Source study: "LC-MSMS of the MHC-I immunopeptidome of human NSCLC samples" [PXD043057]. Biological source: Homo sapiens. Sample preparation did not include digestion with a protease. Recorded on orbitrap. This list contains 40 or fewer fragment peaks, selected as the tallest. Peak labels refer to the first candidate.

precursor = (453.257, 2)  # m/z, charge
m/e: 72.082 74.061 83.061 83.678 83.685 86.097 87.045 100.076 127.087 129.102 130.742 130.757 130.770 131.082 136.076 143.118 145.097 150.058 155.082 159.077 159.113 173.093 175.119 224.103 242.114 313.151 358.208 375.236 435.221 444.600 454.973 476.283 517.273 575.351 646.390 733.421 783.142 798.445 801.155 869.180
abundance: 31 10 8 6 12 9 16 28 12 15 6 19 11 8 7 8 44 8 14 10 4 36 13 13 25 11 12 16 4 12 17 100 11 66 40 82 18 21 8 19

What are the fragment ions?
72.08 immonium V; 74.06 immonium T; 131.08 int(SA-CO); 145.10 a2; 155.08 b2-H2O; 159.08 int(SA); 173.09 b2; 175.12 y1; 242.11 b3-H2O; 313.15 b4-H2O; 358.21 y3-NH3; 375.24 y3; 476.28 y4; 575.35 y5; 646.39 y6; 733.42 y7

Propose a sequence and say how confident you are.
ATSAVTVTR
Confidence: very high, 99%

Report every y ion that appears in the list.
y1, y3, y4, y5, y6 and y7.

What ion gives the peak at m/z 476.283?
At m/z 476.283 the ion is y4, which denotes the last 4 residues (TVTR), charge 1+.

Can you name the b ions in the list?
b2.